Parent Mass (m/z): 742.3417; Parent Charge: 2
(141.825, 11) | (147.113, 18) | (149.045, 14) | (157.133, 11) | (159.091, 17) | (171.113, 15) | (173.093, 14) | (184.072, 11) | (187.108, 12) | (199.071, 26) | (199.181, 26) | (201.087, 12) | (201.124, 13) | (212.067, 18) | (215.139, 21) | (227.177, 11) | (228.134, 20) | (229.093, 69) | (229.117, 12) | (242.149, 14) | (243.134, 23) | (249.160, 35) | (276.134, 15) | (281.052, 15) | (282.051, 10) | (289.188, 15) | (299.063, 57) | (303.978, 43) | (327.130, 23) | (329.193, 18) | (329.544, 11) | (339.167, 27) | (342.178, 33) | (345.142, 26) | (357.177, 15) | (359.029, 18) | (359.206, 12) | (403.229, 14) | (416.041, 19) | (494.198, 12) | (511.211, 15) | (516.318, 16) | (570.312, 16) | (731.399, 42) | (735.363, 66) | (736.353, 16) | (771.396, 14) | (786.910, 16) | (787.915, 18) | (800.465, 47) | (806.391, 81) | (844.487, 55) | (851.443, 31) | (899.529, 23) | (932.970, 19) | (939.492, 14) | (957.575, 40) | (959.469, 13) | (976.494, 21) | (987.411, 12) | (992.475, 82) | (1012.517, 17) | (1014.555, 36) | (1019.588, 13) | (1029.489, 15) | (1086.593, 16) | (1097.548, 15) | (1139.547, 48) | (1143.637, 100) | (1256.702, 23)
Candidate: DTQFWAGWYGPR (prob. 90%)
Calculated monoisotopic mass: 1482.6680 Da | Mass error: +0.5 ppm | Bonds covered: 5 of 11 | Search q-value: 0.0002 | Organism: Bos taurus | Observed mass: 1482.669 Da
Assigned peaks: 159.091 imm(W); 199.071 b2-H2O; 327.130 b3-H2O; 329.193 y3; 345.142 b3; 735.363 y6; 806.391 y7; 992.475 y8; 1139.547 y9
Likely interfering peptide: NNLGELINTLNAAK [z=2] - 147.113 y1; 229.093 b2; 289.188 y3; 342.178 b3; 403.229 y4; 516.318 y5; 844.487 y8; 957.575 y9; 1143.637 y11

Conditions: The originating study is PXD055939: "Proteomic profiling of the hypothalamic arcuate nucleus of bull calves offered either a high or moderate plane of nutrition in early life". The specimen is from Bos taurus. Protease: trypsin. Setup: Q Exactive HF, HCD.